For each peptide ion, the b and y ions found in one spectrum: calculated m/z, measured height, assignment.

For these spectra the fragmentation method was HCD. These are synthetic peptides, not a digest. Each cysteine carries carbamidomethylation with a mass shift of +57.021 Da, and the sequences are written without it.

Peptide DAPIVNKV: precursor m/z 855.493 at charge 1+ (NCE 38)
187.071;8 b2
246.181;17 y2
284.124;100 b3
360.224;17 y3
397.208;24 b4
459.293;7 y4
496.277;3 b5
669.429;5 y6

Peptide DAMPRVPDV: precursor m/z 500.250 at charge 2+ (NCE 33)
118.086;4 y1
187.071;17 b2
330.166;7 y3
341.698;3 y6²⁺
407.218;1 y7²⁺
429.234;1 y4
571.266;4 b5
585.336;3 y5
670.334;3 b6
682.388;100 y6
813.429;12 y7
882.414;6 b8

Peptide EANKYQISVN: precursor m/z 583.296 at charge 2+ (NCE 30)
133.061;100 y1
201.087;4 b2
232.129;32 y2
315.130;3 b3
319.161;9 y3
367.677;3 b6²⁺
424.219;2 b7²⁺
432.245;4 y4
443.225;6 b4
467.735;4 b8²⁺
606.288;8 b5
734.347;19 b6
847.431;14 b7
934.463;17 b8
965.505;5 y8
1033.531;6 b9

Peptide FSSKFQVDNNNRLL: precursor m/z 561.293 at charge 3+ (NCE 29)
132.102;18 y1
235.108;32 b2
245.186;4 y2
363.184;13 b6²⁺
401.287;13 y3
450.235;16 b4
470.232;5 b8²⁺
515.330;35 y4
527.254;4 b9²⁺
597.303;6 b5
629.373;38 y5
680.870;16 y11²⁺
719.347;11 b12²⁺
724.386;67 y12²⁺
725.362;42 b6
743.416;75 y6
767.902;100 y13²⁺
775.889;6 b13²⁺
824.430;9 b7
858.443;79 y7
939.457;10 b8
957.511;30 y8
1053.500;4 b9
1085.570;17 y9
1232.638;20 y10

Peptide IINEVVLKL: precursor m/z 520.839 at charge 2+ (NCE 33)
132.102;21 y1
227.175;34 b2
260.197;40 y2
341.218;9 b3
373.281;27 y3
464.297;1 y8²⁺
472.349;23 y4
569.329;8 b5
571.418;16 y5
668.398;10 b6
700.460;12 y6
814.503;100 y7
927.587;30 y8

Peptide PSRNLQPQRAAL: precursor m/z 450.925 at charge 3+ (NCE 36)
132.102;5 y1
185.092;1 b2
203.139;2 y2
228.122;6 b4²⁺
284.664;11 b5²⁺
328.198;6 y6²⁺
341.193;5 b3
348.693;6 b6²⁺
430.277;6 y4
455.236;25 b4
539.299;6 b9²⁺
558.336;12 y5
568.320;26 b5
574.818;2 b10²⁺
583.841;2 y10²⁺
610.336;3 b11²⁺
627.357;21 y11²⁺
655.389;100 y6
696.379;9 b6
783.447;2 y7

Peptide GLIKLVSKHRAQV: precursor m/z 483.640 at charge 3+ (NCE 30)
118.086;15 y1
171.113;22 b2
284.197;7 b3
305.675;52 y5²⁺
369.722;5 y6²⁺
413.238;7 y7²⁺
462.772;18 y8²⁺
473.283;17 y4
519.314;49 y9²⁺
525.376;7 b5
583.362;100 y10²⁺
610.342;56 y5
624.444;13 b6
639.904;84 y11²⁺
666.417;11 b12²⁺
711.476;6 b7
825.469;14 y7
1037.621;7 y9

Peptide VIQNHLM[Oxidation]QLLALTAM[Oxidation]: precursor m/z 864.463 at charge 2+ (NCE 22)
166.053;51 y1
237.090;63 y2
338.138;83 y3
451.222;40 y4
522.259;32 y5
547.295;15 b9²⁺
592.320;1 b5
603.837;33 b10²⁺
635.343;12 y6
639.355;100 b11²⁺
695.897;33 b12²⁺
705.404;4 b6
746.421;45 b13²⁺
748.427;4 y7
758.387;3 y13²⁺
781.940;8 b14²⁺
852.440;5 b7
980.498;5 b8
1093.582;20 b9
1206.666;39 b10
1277.703;43 b11
1390.787;53 b12
1491.835;19 b13

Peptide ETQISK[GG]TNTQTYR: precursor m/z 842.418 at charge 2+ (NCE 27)
175.119;7 y1
338.182;7 y2
359.156;29 b3
439.230;10 y3
472.240;13 b4
559.272;5 b5
567.289;8 y4
606.802;7 y9²⁺
663.344;11 y10²⁺
668.336;8 y5
727.373;11 y11²⁺
777.897;6 y12²⁺
782.379;21 y6
801.410;10 b6
883.427;55 y7
902.458;4 b7
1125.565;23 y8
1212.597;100 y9
1325.681;28 y10